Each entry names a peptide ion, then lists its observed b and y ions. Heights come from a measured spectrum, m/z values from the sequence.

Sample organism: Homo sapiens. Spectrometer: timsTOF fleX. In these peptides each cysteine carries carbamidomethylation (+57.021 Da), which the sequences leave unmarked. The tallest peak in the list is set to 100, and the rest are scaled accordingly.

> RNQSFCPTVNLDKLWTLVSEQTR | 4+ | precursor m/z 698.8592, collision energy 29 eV
<pre>
486.242;43 <b4>
533.268;40 <y4>
620.300;100 <y5>
633.310;79 <b5>
719.368;20 <y6>
738.396;39 <y12(2+)>
793.341;43 <b6>
832.452;64 <y7>
851.960;29 <y14(2+)>
933.500;32 <y8>
980.989;51 <b16(2+)>
991.441;26 <b8>
1000.544;48 <y17(2+)>
1037.531;67 <b17(2+)>
1080.560;47 <y18(2+)>
1232.663;29 <y10>
</pre>

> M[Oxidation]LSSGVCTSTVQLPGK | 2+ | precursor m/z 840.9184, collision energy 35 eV
<pre>
261.127;51 <b2>
301.187;65 <y3>
348.159;69 <b3>
414.271;100 <y4>
435.191;97 <b4>
542.330;38 <y5>
591.281;24 <b6>
641.398;49 <y6>
742.446;29 <y7>
751.311;25 <b7>
852.359;22 <b8>
930.525;27 <y9>
1090.556;31 <y10>
1246.646;28 <y12>
</pre>

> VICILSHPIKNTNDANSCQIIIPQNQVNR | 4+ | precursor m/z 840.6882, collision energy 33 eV
<pre>
373.190;32 <b3>
428.225;53 <y7(2+)>
484.767;52 <y8(2+)>
516.289;25 <y4>
517.297;48 <b9(2+)>
541.309;15 <y9(2+)>
599.359;16 <b5>
758.390;46 <y6>
823.449;23 <b7>
838.943;19 <b15(2+)>
842.433;53 <y14(2+)>
855.443;100 <y7>
968.527;31 <y8>
1019.496;41 <b18(2+)>
1033.586;17 <b9>
1081.611;33 <y9>
1083.525;22 <b19(2+)>
1140.067;50 <b20(2+)>
1164.080;5 <y20(2+)>
1194.695;7 <y10>
1196.609;35 <b21(2+)>
1253.151;40 <b22(2+)>
1322.754;20 <y11>
</pre>

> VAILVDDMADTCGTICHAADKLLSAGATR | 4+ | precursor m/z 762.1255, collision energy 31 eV
<pre>
284.197;100 <b3>
397.281;63 <b4>
458.782;94 <y9(2+)>
475.262;78 <y5>
496.349;83 <b5>
562.294;53 <y6>
611.376;51 <b6>
655.862;96 <y13(2+)>
675.378;27 <y7>
726.403;38 <b7>
735.878;73 <y14(2+)>
842.944;98 <y16(2+)>
857.444;67 <b8>
871.454;62 <y17(2+)>
916.557;11 <y9>
951.470;73 <y18(2+)>
1001.993;52 <y19(2+)>
1059.507;83 <y20(2+)>
1095.026;79 <y21(2+)>
1102.621;31 <y11>
1160.546;79 <y22(2+)>
1275.573;80 <y24(2+)>
</pre>

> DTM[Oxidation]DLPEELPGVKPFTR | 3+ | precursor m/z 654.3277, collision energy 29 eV
<pre>
364.117;28 <b3>
451.266;40 <y8(2+)>
479.144;76 <b4>
507.808;52 <y9(2+)>
520.288;32 <y4>
572.330;6 <y10(2+)>
592.228;34 <b5>
636.851;14 <y11(2+)>
648.383;34 <y5>
685.377;100 <y12(2+)>
741.919;45 <y13(2+)>
799.433;48 <y14(2+)>
804.473;21 <y7>
872.951;30 <y15(2+)>
901.525;41 <y8>
947.366;25 <b8>
1014.609;13 <y9>
1060.450;19 <b9>
1143.652;26 <y10>
</pre>

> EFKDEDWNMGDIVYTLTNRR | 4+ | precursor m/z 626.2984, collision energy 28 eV
<pre>
277.118;41 <b2>
462.257;52 <y7(2+)>
511.791;41 <y8(2+)>
520.240;35 <b4>
532.720;53 <b8(2+)>
546.311;14 <y4>
568.333;36 <y9(2+)>
598.240;41 <b9(2+)>
625.846;53 <y10(2+)>
649.283;17 <b5>
654.357;100 <y11(2+)>
719.877;41 <y12(2+)>
764.310;35 <b6>
776.899;59 <y13(2+)>
950.389;13 <b7>
1064.432;29 <b8>
</pre>